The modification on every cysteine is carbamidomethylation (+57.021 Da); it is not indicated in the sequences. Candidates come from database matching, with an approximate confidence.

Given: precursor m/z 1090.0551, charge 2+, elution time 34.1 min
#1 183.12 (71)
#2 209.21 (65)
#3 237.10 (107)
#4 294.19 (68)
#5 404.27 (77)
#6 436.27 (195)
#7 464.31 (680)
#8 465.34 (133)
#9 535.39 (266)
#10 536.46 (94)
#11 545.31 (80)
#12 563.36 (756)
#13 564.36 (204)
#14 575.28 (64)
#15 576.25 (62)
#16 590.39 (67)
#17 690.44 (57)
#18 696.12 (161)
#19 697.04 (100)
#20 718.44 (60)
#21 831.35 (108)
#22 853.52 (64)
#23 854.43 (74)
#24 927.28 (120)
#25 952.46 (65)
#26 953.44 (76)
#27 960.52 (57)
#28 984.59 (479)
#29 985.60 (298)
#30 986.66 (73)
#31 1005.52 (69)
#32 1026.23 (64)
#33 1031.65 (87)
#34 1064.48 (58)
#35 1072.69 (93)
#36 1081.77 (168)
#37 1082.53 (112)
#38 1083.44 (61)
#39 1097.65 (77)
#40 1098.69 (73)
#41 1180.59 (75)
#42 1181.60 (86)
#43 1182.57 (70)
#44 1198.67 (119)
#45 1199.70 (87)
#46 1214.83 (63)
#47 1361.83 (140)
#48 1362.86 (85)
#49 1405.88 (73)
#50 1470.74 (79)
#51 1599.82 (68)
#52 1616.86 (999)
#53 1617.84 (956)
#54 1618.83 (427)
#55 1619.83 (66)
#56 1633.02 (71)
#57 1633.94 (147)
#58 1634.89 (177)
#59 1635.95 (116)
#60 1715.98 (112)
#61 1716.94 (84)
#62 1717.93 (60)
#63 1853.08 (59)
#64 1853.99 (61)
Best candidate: VAGVHVPDEMIAELQADKEK, very strong, 99%
Chemical formula: C94H155N25O32S
Calculated mass: 2178.0991 Da
Intensity explained: 53%
Backbone bonds with an ion: 9 of 19
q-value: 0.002
Observed mass: 2178.096 Da
Peptide ends: one end was not made by the enzyme
Residues whose order the peaks leave open: V1-V4, P7-I11, A16-D17, K18-K20
Annotation:
- y(3), 404.27
- y(5), 590.39
- y(6), 718.44
- y(7), 831.35
- y(8), 960.52
- y(9), 1031.65
- y(14), 1616.86
- y(15), 1715.98
- y(16), 1853.08
- y(16)^2, 927.28
- b(5), 464.31
- b(6), 563.36
- y(14)-17, 1599.82
- b(6)-18, 545.31
- a(5), 436.27
- a(6), 535.39
- b(5) isotope, 465.34
- b(6) isotope, 564.36
- y(14) isotope, 1617.84
- y(15) isotope, 1716.94
- y(16) isotope, 1853.99

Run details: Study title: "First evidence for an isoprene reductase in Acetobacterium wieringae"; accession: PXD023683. Conditions of this sample: organism: enrichment culture (Acetobacterium wieringae and Comamonas sp.); material: cells; medium: H2/bicarbonate minimal medium; treatment: isoprene; time: 10 days. The digestion used trypsin. Spectra were recorded on Orbitrap Fusion Lumos using HCD fragmentation. MS2 resolution: low (0.5 m/z tolerance).